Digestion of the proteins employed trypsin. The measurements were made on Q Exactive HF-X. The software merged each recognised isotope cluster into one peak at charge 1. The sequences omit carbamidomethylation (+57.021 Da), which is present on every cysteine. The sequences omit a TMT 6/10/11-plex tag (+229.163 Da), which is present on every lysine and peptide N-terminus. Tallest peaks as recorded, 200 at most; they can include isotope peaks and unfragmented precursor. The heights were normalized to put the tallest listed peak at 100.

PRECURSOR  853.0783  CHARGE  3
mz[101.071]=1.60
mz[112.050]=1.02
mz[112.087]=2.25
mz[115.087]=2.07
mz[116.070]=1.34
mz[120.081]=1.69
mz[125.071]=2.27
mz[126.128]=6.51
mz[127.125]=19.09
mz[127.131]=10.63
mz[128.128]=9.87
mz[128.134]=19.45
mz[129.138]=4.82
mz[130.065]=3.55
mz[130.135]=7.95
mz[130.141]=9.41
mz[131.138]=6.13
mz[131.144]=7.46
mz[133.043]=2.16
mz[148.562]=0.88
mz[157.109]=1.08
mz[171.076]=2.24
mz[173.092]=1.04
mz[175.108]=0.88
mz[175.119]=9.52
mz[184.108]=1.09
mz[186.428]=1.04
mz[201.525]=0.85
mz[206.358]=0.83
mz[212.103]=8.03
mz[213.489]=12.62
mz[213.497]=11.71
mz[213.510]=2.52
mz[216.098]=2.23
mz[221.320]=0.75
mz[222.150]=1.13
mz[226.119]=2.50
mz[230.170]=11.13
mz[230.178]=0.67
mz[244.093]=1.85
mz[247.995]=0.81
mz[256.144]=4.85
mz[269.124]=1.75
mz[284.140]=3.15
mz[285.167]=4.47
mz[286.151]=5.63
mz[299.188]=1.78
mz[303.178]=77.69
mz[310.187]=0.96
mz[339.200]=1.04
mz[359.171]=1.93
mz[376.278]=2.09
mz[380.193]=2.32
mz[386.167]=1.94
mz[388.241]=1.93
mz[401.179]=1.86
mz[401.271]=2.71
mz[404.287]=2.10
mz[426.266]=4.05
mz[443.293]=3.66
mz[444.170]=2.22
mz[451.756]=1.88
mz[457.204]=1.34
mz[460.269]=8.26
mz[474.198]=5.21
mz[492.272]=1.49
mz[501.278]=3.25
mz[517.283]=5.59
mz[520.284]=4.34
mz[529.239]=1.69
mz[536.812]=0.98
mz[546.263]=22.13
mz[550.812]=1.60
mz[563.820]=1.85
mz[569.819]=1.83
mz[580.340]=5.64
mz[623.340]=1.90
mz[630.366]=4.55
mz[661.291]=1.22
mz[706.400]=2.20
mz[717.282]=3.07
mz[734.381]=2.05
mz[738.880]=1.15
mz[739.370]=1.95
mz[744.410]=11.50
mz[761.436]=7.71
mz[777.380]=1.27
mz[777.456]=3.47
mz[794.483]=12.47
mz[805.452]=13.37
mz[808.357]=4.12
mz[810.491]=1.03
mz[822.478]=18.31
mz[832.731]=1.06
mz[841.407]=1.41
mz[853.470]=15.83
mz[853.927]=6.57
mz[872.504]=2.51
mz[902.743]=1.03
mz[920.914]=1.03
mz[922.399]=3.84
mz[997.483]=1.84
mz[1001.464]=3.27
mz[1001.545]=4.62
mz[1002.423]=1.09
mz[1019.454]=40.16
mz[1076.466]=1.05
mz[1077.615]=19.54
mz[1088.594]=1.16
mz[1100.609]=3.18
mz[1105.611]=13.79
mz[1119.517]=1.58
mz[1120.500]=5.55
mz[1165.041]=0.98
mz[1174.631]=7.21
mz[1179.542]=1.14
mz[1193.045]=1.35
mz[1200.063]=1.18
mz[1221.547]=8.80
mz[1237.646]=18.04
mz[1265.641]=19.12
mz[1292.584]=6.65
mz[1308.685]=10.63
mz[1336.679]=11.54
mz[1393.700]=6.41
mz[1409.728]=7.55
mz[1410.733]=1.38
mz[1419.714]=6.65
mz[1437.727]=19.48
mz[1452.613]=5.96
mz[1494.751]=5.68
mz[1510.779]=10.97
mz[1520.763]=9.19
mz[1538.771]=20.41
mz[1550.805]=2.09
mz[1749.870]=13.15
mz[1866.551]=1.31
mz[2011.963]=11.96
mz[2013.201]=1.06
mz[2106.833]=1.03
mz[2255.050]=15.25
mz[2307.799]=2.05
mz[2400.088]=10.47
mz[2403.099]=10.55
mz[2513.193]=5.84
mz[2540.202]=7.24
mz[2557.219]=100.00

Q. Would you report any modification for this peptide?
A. None.

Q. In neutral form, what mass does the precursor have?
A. 2556.213 Da, from (m/z − 1.00728) × 3.

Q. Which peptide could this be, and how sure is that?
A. GRPGPQPWCATTPNFDQDQR
Assignment confidence: firm, 99%

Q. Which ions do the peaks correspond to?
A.
  101.07 immonium Q
  112.09 immonium R-NH3
  120.08 immonium F
  126.13 reporter
  127.13 reporter
  127.13 reporter
  128.13 reporter
  128.13 reporter
  129.14 reporter
  130.14 reporter
  130.14 reporter
  131.14 reporter
  131.14 reporter
  133.04 immonium C(cam)
  157.11 y(1)-H2O+
  173.09 internal-AT
  175.12 y(1)+
  184.11 internal-PN-CO
  212.10 internal-PN
  216.10 internal-DQ-CO
  222.15 b(2)++
  226.12 internal-PQ
  230.17 tag ion
  244.09 internal-DQ
  256.14 internal-PW-CO
  284.14 internal-PW
  285.17 y(2)-H2O+
  286.15 y(2)-NH3+
  299.19 b(4)++
  303.18 y(2)+
  339.20 b(5)-NH3++
  359.17 internal-PNF
  380.19 internal-PGPQ
  401.18 y(3)-NH3+
  426.27 b(2)-NH3+
  443.29 b(2)+
  444.17 internal-PWC
  451.76 b(7)-NH3++
  460.27 b(7)++
  474.20 internal-PNFD
  529.24 y(4)-NH3+
  546.26 y(4)+
  580.34 b(4)-NH3+
  661.29 y(5)+
  717.28 internal-PNFDQD
  794.48 a(6)+
  805.45 b(6)-NH3+
  808.36 y(6)+
  822.48 b(6)+
  922.40 y(7)+
  997.48 b(16)-H2O++
  1002.42 y(8)-NH3+
  1019.45 y(8)+
  1077.62 a(8)+
  1088.59 b(8)-NH3+
  1105.61 b(8)+
  1119.52 b(18)-NH3++
  1120.50 y(9)+
  1221.55 y(10)+
  1237.65 a(9)+
  1265.64 b(9)+
  1292.58 y(11)+
  1308.69 a(10)+
  1336.68 b(10)+
  1409.73 a(11)+
  1410.73 a(11)+ iso1
  1419.71 b(11)-H2O+
  1437.73 b(11)+
  1452.61 y(12)+
  1510.78 a(12)+
  1520.76 b(12)-H2O+
  1538.77 b(12)+
  1749.87 b(14)+
  2011.96 b(16)+
  2255.05 b(18)+
  2557.22 precursor+

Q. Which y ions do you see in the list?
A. y1, y2, y4, y5, y6, y7, y8, y9, y10, y11 and y12.